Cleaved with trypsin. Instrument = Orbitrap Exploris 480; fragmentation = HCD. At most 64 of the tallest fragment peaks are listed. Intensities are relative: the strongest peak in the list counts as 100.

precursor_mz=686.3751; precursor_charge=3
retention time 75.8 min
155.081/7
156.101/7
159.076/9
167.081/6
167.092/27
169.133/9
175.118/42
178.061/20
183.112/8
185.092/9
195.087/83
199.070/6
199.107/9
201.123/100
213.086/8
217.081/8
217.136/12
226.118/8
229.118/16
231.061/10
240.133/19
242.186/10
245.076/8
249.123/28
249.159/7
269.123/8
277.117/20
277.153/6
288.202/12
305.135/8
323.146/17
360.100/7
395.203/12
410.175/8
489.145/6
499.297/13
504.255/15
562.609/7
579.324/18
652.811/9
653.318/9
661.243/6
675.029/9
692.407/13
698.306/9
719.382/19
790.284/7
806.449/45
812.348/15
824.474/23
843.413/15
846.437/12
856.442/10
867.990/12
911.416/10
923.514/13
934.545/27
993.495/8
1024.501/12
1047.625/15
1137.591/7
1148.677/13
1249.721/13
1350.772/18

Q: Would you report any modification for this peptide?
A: Nope.

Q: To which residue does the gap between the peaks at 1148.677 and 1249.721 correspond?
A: The gap equals 101.044 and corresponds to threonine (T), which has a residue mass of 101.048.

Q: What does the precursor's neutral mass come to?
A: The m/z less the proton mass (1.00728), all multiplied by 3, is 2056.103 Da.

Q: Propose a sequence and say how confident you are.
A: GHQSPTVTTTLKNLGALYR (confidence 0.99)

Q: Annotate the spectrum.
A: 167.081 SP-18 internal, 167.092 a2, 175.118 y1, 183.112 TV-18 internal, 185.092 SP internal, 195.087 b2, 199.107 PT internal, 201.123 TV internal, 242.186 LK internal, 249.159 LY-28 internal, 277.153 LY internal, 305.135 b3-18, 323.146 b3, 410.175 b4, 579.324 y5, 692.407 y6, 806.449 y7, 824.474 y15^2, 867.990 y16^2, 923.514 y17-17^2, 934.545 y8, 1047.625 y9, 1148.677 y10, 1249.721 y11, 1350.772 y12

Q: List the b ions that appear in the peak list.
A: b2, b3 and b4.

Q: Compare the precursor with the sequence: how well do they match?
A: From the calculated m/z, 686.3761, an error of -1.5 ppm follows.

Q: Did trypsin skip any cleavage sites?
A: 1 found, after K12.

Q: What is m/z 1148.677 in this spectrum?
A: The peak at m/z 1148.677 belongs to y10, i.e. the last 10 residues (TLKNLGALYR), charge 1+.